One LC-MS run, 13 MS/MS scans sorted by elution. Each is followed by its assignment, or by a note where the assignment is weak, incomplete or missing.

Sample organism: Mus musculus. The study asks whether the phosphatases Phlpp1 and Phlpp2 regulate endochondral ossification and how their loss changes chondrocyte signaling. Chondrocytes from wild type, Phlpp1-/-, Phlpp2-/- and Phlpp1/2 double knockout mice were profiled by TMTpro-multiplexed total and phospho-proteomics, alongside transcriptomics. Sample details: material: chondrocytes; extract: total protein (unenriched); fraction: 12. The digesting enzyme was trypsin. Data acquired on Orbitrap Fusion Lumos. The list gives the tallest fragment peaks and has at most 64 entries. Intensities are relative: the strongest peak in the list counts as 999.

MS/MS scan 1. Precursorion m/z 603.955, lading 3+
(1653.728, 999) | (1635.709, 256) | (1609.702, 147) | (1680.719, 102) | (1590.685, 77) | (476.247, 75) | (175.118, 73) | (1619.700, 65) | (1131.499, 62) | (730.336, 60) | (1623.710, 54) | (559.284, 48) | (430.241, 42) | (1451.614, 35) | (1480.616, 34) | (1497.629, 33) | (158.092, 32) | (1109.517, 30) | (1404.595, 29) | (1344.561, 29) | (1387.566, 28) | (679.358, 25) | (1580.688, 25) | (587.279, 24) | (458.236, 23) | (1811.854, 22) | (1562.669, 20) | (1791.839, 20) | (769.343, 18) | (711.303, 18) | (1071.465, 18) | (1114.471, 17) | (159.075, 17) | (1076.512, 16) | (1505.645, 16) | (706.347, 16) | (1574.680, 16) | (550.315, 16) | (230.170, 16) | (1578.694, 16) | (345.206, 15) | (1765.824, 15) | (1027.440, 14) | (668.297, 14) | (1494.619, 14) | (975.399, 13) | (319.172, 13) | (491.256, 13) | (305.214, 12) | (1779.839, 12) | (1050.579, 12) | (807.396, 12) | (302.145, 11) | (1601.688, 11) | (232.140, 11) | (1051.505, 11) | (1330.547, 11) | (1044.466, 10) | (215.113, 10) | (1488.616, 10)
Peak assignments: none made
Ranking: unassigned

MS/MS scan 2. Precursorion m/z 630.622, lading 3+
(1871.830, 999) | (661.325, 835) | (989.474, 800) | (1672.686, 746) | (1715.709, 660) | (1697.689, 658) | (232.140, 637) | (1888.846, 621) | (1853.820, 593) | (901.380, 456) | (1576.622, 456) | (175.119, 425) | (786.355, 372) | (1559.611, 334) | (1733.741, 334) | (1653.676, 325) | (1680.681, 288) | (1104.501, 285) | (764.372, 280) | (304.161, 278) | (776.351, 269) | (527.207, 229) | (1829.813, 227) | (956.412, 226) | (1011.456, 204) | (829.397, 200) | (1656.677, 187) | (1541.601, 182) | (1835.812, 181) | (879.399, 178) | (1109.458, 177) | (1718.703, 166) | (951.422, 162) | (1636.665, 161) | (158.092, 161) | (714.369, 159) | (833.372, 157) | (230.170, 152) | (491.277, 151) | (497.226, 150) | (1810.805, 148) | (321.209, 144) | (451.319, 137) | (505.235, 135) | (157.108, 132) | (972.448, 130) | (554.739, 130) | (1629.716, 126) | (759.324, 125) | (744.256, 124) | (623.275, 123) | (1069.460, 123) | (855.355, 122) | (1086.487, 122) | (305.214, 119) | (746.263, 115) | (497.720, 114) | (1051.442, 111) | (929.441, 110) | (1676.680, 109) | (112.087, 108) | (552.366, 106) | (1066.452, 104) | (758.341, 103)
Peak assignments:
mz,ion
175.119,y1
232.140,y2
505.235,y5
661.325,y7
776.351,y8
989.474,y10
1104.501,y11
491.277,b2
786.355,b5
901.380,b6
157.108,y1-18
158.092,y1-17
758.341,y8-18
759.324,y8-17
972.448,y10-17
1086.487,y11-18
112.087,R-17 immonium
305.214,tag ion
Ranking:
1. (+304.21)-GETGDDGRDGVGSEGR, carrying a sodium ion in place of a proton (+21.982 Da) at an undetermined site (good)
From protein: Collagen alpha-3(VI) chain (Col6a3, E9PWQ3)

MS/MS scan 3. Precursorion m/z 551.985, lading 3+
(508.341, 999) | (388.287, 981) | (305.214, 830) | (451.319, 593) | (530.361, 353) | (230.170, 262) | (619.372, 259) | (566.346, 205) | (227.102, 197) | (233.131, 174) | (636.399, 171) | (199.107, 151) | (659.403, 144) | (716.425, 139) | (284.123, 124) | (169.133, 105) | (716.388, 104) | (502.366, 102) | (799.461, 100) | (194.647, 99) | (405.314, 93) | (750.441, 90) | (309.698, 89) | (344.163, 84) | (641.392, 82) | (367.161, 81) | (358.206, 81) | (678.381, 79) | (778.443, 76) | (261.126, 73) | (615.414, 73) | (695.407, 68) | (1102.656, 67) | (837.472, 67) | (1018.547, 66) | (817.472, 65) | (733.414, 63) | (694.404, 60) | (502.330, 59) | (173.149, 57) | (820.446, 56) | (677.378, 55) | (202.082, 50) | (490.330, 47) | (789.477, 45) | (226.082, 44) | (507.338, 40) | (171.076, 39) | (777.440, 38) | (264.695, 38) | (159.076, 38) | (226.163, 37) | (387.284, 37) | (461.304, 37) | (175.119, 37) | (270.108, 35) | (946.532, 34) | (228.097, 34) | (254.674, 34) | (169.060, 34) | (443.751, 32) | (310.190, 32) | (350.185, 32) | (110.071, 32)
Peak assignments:
mz,ion
451.319,y1
226.163,y1^2+
508.341,y2
254.674,y2^2+
636.399,y3
750.441,y4
837.472,y5
530.361,b2
659.403,b3
716.425,b4
817.472,b5
1018.547,b7
490.330,y2-18
619.372,y3-17
310.190,y3-17^2+
733.414,y4-17
820.446,y5-17
641.392,b3-18
799.461,b5-18
443.751,b6-18^2+
405.314,a1
502.366,a2
789.477,a5
159.076,internal GT
199.107,internal PE-28
202.082,internal SN
227.102,internal PE
284.123,internal PEG
305.214,tag ion
Ranking:
1. K(+304.21)PEGTSNQGK(+304.21) (firm)
Modified residues: a TMTpro tag on K1 and a TMTpro tag on K10
Monoisotopic mass: 1652.9343 Da
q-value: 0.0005
From protein: Ribosome-binding protein 1 (Rrbp1, Q99PL5)

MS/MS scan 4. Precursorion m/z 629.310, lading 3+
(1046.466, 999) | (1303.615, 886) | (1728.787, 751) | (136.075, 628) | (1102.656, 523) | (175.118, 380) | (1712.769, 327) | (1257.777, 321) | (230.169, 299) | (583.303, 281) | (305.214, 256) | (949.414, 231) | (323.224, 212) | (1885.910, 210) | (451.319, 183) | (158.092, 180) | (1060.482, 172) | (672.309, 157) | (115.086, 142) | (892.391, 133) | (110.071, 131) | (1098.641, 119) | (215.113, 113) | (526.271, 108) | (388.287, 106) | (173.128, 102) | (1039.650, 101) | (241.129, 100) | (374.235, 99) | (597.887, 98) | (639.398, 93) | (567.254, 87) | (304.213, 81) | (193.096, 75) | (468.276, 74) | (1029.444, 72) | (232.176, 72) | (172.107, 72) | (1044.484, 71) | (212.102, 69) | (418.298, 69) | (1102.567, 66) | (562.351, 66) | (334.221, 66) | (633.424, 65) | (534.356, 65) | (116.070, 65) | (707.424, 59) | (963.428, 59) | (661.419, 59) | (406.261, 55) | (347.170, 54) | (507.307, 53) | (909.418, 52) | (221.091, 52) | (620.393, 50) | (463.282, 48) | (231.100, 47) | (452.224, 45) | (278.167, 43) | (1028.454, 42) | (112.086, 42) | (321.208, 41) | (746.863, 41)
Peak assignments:
mz,ion
175.118,y1
452.224,y4
672.309,y6
892.391,y8
949.414,y9
1046.466,y10
1303.615,y12
468.276,b1
583.303,b2
158.092,y1-17
215.113,y2-17
1029.444,y10-17
1885.910,p
193.096,internal GY-28
212.102,internal PGG
221.091,internal GY
112.086,R-17 immonium
136.075,Y immonium
305.214,tag ion
Ranking:
1. (+304.21)-YDSR(+14.02)PGGYGYGYGR (good)
Modified residues: a TMTpro tag on the N-terminus and methylation on R4
Monoisotopic mass: 1884.9080 Da
From protein: RNA-binding protein 3 (Rbm3, O89086)

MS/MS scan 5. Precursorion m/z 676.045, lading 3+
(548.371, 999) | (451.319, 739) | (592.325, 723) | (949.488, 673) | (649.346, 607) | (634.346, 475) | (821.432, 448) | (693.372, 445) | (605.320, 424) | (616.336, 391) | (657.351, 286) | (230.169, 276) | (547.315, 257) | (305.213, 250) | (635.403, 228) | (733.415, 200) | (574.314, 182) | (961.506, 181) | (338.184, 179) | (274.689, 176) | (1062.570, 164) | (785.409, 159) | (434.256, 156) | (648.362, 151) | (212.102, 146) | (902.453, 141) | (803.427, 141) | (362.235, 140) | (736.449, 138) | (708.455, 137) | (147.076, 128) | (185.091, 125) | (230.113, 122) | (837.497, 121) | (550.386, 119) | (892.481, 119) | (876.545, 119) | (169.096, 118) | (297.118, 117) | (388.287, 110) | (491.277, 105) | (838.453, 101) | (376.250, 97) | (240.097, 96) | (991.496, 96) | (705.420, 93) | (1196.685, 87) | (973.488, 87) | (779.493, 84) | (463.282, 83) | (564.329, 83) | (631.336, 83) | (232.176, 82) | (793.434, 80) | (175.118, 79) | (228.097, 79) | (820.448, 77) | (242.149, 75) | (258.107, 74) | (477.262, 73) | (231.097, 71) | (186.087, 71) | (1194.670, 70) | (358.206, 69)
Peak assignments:
mz,ion
451.319,y1
550.386,y2
708.455,y4
779.493,y5
876.545,y6
376.250,b1
463.282,b2
592.325,b3
649.346,b4
991.496,b8
574.314,b3-18
631.336,b4-18
902.453,b7-18
973.488,b8-18
564.329,a3
212.102,internal SAA-18
230.113,internal SAA
305.213,tag ion
Ranking:
1. (+304.21)-ASEGPSSAASPAGTVK(+304.21) selected as M+1 (firm)
Modified residues: a TMTpro tag on the N-terminus and a TMTpro tag on K16
Monoisotopic mass: 2024.1035 Da
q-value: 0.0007
From protein: Nucleolar pre-ribosomal-associated protein 1 (Urb1, Q571H0)

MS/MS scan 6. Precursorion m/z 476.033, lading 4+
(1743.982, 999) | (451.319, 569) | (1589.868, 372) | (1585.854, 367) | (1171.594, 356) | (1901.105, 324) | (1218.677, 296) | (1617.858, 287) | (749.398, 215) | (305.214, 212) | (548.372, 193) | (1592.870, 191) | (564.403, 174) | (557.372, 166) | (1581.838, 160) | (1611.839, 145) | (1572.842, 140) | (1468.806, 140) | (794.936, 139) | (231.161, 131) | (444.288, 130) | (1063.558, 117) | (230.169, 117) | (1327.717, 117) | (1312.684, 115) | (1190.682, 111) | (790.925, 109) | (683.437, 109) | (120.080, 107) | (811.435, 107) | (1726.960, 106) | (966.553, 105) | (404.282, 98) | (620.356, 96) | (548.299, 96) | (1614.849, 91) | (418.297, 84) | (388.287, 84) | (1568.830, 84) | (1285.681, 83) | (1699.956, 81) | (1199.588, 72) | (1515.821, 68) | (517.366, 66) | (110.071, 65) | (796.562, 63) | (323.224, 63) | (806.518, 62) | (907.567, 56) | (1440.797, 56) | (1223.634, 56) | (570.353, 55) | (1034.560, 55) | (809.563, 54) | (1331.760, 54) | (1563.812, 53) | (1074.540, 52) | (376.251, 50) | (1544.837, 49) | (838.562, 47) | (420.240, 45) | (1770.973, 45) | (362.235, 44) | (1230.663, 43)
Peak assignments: none made
Ranking: unidentified

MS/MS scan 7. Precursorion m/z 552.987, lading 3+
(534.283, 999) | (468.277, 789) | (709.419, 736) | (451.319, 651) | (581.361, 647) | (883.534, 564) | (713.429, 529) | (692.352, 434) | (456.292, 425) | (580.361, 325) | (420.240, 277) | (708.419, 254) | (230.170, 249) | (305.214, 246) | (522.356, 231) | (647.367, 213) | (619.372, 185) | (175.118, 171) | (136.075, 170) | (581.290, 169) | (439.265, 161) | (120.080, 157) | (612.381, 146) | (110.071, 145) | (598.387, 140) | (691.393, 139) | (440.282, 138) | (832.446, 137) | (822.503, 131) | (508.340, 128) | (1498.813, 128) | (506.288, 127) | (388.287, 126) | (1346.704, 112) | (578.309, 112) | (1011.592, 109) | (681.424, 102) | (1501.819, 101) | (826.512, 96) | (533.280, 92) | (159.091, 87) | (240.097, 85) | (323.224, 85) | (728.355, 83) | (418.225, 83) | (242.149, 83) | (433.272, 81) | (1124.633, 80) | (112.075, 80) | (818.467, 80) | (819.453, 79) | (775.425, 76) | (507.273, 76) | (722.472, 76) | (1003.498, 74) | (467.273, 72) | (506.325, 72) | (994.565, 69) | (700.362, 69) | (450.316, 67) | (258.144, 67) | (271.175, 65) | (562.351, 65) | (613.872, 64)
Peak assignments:
mz,ion
451.319,y1
522.356,y2
722.472,y4
420.240,b1
507.273,b2
578.309,b3
692.352,b4
1003.498,b7-18
305.214,tag ion
Ranking:
1. (+304.21)-DSANLESLAK(+304.21) selected as M+1 (firm)
Modified residues: a TMTpro tag on the N-terminus and a TMTpro tag on K10
Monoisotopic mass: 1654.9387 Da
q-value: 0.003

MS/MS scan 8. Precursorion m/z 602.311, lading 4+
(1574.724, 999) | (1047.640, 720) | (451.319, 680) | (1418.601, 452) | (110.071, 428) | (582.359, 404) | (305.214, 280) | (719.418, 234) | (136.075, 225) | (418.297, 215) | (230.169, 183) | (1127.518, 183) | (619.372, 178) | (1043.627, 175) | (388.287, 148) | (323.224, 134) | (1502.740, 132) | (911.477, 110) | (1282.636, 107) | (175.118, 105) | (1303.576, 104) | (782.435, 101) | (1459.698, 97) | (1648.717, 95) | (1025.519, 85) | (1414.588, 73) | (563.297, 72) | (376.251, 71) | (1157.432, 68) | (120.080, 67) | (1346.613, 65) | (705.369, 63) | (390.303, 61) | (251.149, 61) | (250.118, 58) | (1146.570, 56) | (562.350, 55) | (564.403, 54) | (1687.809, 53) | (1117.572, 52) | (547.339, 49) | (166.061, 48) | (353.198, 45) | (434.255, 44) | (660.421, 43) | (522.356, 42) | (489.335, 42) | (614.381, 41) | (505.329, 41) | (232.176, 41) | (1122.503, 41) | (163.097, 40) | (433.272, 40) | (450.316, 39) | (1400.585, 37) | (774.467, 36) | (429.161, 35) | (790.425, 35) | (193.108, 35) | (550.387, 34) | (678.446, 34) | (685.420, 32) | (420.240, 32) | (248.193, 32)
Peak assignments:
mz,ion
451.319,y1
582.359,y2
719.418,y3
1282.636,y8
418.297,b1
505.329,b2
562.350,b3
619.372,b4
782.435,b5
911.477,b6
1025.519,b7
1459.698,b11
1574.724,b12
1687.809,b13
390.303,a1
251.149,internal IH
110.071,H immonium
136.075,Y immonium
305.214,tag ion
Ranking:
1. (+304.21)-ISGGYENVPTDDIHMK(+304.21) with a sodium ion in place of a proton (+21.982 Da); the site is not settled (good)
From protein: Procollagen-lysine,2-oxoglutarate 5-dioxygenase 2 (Plod2, Q9R0B9)

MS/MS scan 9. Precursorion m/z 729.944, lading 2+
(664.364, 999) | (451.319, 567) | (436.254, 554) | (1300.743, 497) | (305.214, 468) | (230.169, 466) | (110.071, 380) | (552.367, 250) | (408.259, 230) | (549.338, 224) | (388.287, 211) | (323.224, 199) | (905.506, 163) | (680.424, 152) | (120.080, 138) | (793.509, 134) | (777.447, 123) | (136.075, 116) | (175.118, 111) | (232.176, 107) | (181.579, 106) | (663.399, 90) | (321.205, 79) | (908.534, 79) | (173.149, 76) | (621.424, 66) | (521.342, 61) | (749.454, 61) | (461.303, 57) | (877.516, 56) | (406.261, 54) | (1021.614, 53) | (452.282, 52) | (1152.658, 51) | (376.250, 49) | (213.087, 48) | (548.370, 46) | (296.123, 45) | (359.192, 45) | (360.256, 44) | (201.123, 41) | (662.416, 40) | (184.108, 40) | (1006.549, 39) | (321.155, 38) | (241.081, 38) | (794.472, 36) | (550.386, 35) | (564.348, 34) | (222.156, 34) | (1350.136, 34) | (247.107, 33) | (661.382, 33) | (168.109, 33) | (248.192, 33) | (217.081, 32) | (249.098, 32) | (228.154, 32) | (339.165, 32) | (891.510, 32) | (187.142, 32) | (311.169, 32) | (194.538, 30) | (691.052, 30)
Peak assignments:
mz,ion
451.319,y1
552.367,y2
680.424,y3
793.509,y4
908.534,y5
1021.614,y6
436.254,b1
549.338,b2
664.364,b3
777.447,b4
905.506,b5
1006.549,b6
662.416,y3-18
663.399,y3-17
891.510,y5-17
408.259,a1
521.342,a2
749.454,a4
877.516,a5
305.214,tag ion
Ranking:
1. (+304.21)-MIDIQTK(+304.21) selected as M+2 (firm)
Modified residues: a TMTpro tag on the N-terminus and a TMTpro tag on K7
Monoisotopic mass: 1455.8616 Da
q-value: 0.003
From protein: 18S rRNA (guanine-N(7))-methyltransferase (Bud23, Q9CY21)

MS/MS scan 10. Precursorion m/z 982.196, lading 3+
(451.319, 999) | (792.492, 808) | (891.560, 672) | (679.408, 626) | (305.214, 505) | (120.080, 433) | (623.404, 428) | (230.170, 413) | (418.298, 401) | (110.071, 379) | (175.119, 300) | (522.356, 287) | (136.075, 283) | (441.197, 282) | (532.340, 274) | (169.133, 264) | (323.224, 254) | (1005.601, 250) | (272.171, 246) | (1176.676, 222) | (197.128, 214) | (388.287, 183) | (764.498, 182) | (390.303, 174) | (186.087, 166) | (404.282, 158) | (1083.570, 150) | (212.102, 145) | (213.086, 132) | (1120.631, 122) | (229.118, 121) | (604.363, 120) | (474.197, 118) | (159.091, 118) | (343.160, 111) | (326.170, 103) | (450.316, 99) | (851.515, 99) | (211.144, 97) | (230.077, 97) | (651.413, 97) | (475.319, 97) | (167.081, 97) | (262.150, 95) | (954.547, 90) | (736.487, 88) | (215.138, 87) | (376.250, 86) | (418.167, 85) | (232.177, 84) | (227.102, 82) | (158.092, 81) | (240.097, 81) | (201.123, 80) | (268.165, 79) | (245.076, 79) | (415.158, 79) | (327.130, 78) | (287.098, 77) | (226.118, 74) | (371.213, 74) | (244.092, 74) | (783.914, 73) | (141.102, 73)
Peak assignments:
mz,ion
451.319,y1
522.356,y2
623.404,y3
736.487,y4
851.515,y5
1176.676,y8
418.298,b1
532.340,b2
679.408,b3
792.492,b4
891.560,b5
1005.601,b6
1120.631,b7
390.303,a1
651.413,a3
764.498,a4
158.092,internal GQ-28
169.133,internal PV-28
186.087,internal GQ
197.128,internal PV
201.123,internal VE-28
215.138,internal IT
229.118,internal VE
230.077,internal NN(+0.98)
245.076,internal ED
268.165,internal APV
287.098,internal NN(+0.98)G
326.170,internal PVE
441.197,internal PVED
120.080,F immonium
305.214,tag ion
Ranking:
1. (+304.21)-INFLVNN(+0.98)GGGQFMAPVEDITAK(+304.21) (good)
Modified residues: a TMTpro tag on the N-terminus, deamidation on N7 and a TMTpro tag on K22
Monoisotopic mass: 2943.5661 Da
From protein: Peroxisomal trans-2-enoyl-CoA reductase (Pecr, Q99MZ7)

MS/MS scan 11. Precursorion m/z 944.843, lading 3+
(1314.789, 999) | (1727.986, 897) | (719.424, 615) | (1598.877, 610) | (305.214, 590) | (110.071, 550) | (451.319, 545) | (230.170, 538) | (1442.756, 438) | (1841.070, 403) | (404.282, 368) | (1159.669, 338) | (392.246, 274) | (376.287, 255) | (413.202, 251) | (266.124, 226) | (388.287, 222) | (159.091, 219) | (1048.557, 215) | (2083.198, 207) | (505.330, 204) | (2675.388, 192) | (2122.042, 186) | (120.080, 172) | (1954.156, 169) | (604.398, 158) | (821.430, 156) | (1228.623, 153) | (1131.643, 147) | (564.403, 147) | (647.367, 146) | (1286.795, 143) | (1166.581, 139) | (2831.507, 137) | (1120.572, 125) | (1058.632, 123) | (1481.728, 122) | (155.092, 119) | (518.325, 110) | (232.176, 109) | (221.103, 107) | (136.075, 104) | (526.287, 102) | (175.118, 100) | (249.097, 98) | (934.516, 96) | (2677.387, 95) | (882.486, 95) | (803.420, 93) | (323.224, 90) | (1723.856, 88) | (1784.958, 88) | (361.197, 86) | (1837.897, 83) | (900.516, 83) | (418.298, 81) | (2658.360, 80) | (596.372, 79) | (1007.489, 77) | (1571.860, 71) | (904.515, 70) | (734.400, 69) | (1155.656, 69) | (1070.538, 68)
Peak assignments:
mz,ion
451.319,y1
564.403,y2
1598.877,y11
1784.958,y12
404.282,b1
518.325,b2
647.367,b3
734.400,b4
821.430,b5
934.516,b6
1048.557,b7
1723.856,b12
1837.897,b13
2122.042,b16
803.420,b5-18
376.287,a1
120.080,F immonium
159.091,W immonium
305.214,tag ion
Ranking:
1. (+304.21)-VNESSLNWPQLENIGNFIK(+304.21) and a sodium ion in place of a proton (+21.982 Da), position not fixed by the fragments (good)
From protein: Calponin-3 (Cnn3, Q9DAW9)

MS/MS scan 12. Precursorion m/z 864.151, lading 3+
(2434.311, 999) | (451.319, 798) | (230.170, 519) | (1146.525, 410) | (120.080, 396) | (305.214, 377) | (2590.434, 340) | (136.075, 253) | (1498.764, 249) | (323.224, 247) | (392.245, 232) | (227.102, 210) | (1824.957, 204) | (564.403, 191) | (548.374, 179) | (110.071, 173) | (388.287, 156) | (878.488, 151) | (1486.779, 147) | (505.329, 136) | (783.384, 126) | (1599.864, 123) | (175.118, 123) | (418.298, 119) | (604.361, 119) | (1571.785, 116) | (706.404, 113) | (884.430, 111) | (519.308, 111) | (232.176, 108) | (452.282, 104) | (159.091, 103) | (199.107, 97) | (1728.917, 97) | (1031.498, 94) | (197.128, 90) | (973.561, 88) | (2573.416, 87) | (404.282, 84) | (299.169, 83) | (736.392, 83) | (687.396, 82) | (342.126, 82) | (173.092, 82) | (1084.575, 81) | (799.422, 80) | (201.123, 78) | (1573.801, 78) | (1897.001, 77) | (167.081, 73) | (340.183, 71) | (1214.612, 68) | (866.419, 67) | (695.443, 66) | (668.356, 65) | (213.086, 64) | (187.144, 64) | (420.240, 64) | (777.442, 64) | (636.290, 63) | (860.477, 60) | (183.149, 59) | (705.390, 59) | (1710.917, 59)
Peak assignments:
mz,ion
451.319,y1
564.403,y2
695.443,y3
1486.779,y10
1599.864,y11
392.245,b1
505.329,b2
706.404,b4
777.442,b5
878.488,b6
1498.764,b11
1710.917,b13
1824.957,b14
860.477,b6-18
973.561,b7-18
2590.434,p
299.169,internal LNA
305.214,tag ion
Ranking:
1. (+304.21)-SLSNATIINEEVLNAMLK(+304.21) plus a sodium ion in place of a proton (+21.982 Da), site not determined (good)

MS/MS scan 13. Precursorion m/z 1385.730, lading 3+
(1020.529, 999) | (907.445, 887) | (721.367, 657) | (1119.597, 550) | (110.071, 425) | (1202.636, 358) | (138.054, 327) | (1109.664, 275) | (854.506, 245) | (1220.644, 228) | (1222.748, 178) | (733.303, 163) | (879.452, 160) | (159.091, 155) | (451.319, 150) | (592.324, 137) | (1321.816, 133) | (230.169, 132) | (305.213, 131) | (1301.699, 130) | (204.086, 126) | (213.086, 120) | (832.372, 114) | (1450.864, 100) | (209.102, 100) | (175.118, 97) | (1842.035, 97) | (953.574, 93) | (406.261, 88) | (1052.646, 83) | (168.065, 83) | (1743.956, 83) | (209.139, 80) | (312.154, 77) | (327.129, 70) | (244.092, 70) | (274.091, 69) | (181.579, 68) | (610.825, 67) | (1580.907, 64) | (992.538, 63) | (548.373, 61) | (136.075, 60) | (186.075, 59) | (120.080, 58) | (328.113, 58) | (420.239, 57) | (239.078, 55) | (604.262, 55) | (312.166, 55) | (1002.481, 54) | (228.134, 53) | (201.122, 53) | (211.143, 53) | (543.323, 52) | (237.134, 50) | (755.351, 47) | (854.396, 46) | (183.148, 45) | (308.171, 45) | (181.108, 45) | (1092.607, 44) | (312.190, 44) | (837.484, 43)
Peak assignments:
mz,ion
175.118,y1
543.323,y5
854.506,y8
953.574,y9
1052.646,y10
1109.664,y11
1222.748,y12
1321.816,y13
1450.864,y14
1842.035,y17
406.261,b1
592.324,b3
721.367,b4
907.445,b5
1020.529,b6
1119.597,b7
1220.644,b8
312.166,y3-17
837.484,y8-17
1202.636,b8-18
1301.699,b9-18
879.452,a5
992.538,a6
181.108,internal AH-28
183.148,internal PI-28
201.122,internal VT
209.102,internal AH
209.139,internal HV-28
211.143,internal PI
213.086,internal PD
228.134,internal VQ
237.134,internal HV
244.092,internal QD
308.171,internal AHV
312.154,internal VPD
312.190,internal PIT
604.262,internal PDVYE
733.303,internal PDVYEE
110.071,H immonium
136.075,Y immonium
159.091,W immonium
305.213,tag ion
Ranking:
1. (+304.21)-TGEEWLVTVQDTEAHVPDVYEEVLGVVPITTLGPR selected as M+2 (firm)
Modified residues: a TMTpro tag on the N-terminus
Monoisotopic mass: 4152.1591 Da
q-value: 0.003
From protein: Major vault protein (Mvp, Q9EQK5)